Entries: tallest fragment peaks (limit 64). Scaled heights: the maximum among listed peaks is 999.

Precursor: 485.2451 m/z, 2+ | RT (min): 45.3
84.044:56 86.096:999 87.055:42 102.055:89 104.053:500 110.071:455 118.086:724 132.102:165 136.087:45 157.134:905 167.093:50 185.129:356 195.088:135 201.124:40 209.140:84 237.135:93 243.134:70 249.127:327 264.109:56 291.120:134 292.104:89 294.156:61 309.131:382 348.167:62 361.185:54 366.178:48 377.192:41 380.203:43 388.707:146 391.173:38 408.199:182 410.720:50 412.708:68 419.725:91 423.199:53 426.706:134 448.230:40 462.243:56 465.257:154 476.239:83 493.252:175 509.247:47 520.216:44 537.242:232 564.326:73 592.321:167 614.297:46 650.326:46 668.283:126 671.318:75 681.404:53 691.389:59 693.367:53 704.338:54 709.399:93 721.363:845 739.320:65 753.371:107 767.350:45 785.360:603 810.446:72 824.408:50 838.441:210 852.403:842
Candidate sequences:
* ALNGHVEMV 99%
Formula: C41H68N12O13S
Calculated mass: 968.4750 Da
Matched intensity: 80%
Bonds covered: 7 of 8
Source protein: Serine/threonine-protein phosphatase 6 regulatory ankyrin repeat subunit B (ANKRD44, Q8N8A2)
Position in protein: 148-156
Organism: Homo sapiens
Precursor neutral mass: 968.476 Da
Annotated peaks: 84.044 = Imm-E-H2O, 86.096 = Imm-L/I, 87.055 = Imm-N, 102.055 = Imm-E, 104.053 = Imm-M, 110.071 = Imm-H, 118.086 = y1, 157.134 = a2, 167.093 = int. GH-CO, 185.129 = b2, 195.088 = int. GH, 209.140 = int. HV-CO, 237.135 = int. HV, 249.127 = y2, 294.156 = int. GHV, 309.131 = int. NGH, 348.167 = int. HVE-H2O, 361.185 = b7++, 366.178 = int. HVE, 408.199 = int. NGHV, 423.199 = int. GHVE, 426.706 = b8++, 465.257 = a5, 476.239 = p-H2O++, 493.252 = b5, 564.326 = a6, 592.321 = b6, 614.297 = y5, 671.318 = y6, 693.367 = a7, 704.338 = b7-NH3, 721.363 = b7, 767.350 = y7-H2O, 785.360 = y7, 824.408 = a8, 852.403 = b8

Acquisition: Species of origin: Homo sapiens. Experimental condition: run type: fraction series; strain: SK-N-MC expressing HLA-A*02:01; material: cells; health: Ewing sarcoma; treatment: interferon gamma; dose: 100 IU/mL; time: 24 h; extract: HLA class I peptides (bb7.2 immunoprecipitation); fraction: 6. Protease treatment was omitted before the peptides were measured. Spectra from Orbitrap Fusion, fragmentation method HCD.